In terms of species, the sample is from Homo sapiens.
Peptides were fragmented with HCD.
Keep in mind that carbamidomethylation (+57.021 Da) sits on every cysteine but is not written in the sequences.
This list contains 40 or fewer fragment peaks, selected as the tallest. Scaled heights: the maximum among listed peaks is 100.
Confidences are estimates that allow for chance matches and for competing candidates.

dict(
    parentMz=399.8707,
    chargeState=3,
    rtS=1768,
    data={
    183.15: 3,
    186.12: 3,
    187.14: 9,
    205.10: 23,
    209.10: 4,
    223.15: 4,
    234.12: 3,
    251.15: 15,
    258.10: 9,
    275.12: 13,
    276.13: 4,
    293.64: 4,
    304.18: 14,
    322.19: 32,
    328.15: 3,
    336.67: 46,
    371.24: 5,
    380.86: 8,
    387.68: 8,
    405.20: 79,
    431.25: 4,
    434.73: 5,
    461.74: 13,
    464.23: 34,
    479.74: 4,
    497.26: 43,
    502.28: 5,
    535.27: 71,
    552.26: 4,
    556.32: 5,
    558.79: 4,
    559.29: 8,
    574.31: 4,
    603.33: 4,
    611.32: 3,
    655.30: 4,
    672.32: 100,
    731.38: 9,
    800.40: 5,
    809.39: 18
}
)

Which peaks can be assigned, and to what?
[(672.32, "y6"), (405.20, "y7++"), (535.27, "y5"), (336.67, "y6++"), (497.26, "y9++"), (464.23, "y4"), (322.19, "int(AIH)"), (205.10, "b2"), (809.39, "y7"), (251.15, "int(IH)"), (275.12, "int(HH)"), (461.74, "y8++"), (380.86, "y10+++"), (209.10, "int(HA)"), (223.15, "int(IH-CO)"), (276.13, "b3"), (655.30, "y6-NH3"), (328.15, "y6-NH3++")]

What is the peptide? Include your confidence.
GFAIHHAGMTR
Assignment confidence: confident, 99%